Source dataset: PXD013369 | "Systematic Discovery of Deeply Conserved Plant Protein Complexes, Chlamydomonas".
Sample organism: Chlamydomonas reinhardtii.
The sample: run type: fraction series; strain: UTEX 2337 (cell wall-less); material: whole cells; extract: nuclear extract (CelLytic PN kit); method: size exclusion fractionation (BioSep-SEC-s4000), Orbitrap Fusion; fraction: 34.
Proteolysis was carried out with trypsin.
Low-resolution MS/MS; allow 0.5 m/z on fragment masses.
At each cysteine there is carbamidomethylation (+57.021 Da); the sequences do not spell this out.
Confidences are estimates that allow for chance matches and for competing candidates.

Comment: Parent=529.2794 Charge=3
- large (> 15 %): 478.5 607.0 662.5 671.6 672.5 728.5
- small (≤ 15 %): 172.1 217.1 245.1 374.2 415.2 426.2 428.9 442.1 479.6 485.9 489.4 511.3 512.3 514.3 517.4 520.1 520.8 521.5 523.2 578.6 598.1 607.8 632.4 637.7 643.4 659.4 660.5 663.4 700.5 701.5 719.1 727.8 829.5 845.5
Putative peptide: MLEGTVVNVPEKGGR
Confidence in the match: 99%
Modifications: none | Elemental formula: C67H116N20O22S | Precursor mass error: -8.2 ppm | Matched intensity: 59% | Cleavages seen: 8 of 14 | Protein match: Uncharacterized protein (CHLRE_16g663350v5, A0A2K3CTN7) | Species: Chlamydomonas reinhardtii
Matched peaks: a_2 = 217.1, b_2 = 245.1, b_3 = 374.2, y_8^2 = 428.9, y_9^2 = 478.5, b_5-H2O = 514.3, b_10^2 = 520.8, y_11^2 = 578.6, y_12^2 = 607.0, y_6 = 643.4, y_13-H2O^2 = 662.5, y_13^2 = 671.6, y_14^2 = 727.8